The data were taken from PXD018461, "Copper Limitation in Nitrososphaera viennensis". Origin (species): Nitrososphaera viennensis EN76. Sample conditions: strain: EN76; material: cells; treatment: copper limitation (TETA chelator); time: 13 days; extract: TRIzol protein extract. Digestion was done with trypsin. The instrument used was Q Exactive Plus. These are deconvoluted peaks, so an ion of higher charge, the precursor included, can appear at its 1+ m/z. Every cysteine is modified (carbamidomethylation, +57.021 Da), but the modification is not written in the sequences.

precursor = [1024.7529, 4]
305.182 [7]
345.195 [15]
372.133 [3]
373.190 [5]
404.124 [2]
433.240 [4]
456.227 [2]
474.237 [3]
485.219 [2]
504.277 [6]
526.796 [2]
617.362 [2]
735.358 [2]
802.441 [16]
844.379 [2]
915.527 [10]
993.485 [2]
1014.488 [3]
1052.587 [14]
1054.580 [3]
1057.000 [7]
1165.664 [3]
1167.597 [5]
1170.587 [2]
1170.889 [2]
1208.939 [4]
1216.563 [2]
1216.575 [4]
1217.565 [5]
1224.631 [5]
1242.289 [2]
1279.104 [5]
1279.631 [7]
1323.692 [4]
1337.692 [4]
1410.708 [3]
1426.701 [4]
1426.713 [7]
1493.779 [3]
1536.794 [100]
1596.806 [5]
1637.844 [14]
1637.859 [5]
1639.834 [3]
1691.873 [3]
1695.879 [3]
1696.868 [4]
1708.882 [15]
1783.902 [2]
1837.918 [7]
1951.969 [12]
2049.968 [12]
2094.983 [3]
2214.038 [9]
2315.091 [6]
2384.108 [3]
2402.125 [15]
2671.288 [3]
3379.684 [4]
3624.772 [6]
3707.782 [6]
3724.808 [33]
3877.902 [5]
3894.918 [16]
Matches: {"AMGLTDEDLNRPIIGVSTTCNEATPCNIHLGQLAQSAK": "almost certain"}
PTMs: only the fixed ones
Formula: C170H283N51O60S3
Measured neutral mass: 4094.982 Da
Order not shown by the fragments: A1-G3, D6-R11, P12-I13, S17-C20, P25-N27, G31-Q32, S36-K38
Annotation: y_14 = 1536.794 | y_8 = 802.441 | a_4 = 345.195 | y_16 = 1708.882 | y_15 = 1637.844 | y_10 = 1052.587 | y_18 = 1951.969 | y_9 = 915.527 | y_3 = 305.182 | y_35^3+ = 1279.631 | y_17 = 1837.918 | y_5 = 504.277 | b_4 = 373.190 | y_24^2+ = 1279.104 | b_15 = 1596.806 | b_13 = 1426.701 | y_4 = 433.240 | y_22-NH3 = 2384.108 | b_16 = 1695.879 | y_11 = 1165.664 | b_5 = 474.237 | y_19-NH3 = 2094.983 | int(PCN) = 372.133 | y_10^2+ = 526.796 | b_11 = 1216.563 | int(PCNI) = 485.219 | b_5-H2O = 456.227 | y_6 = 617.362 | int(PCNIHL) = 735.358 | int(CNE) = 404.124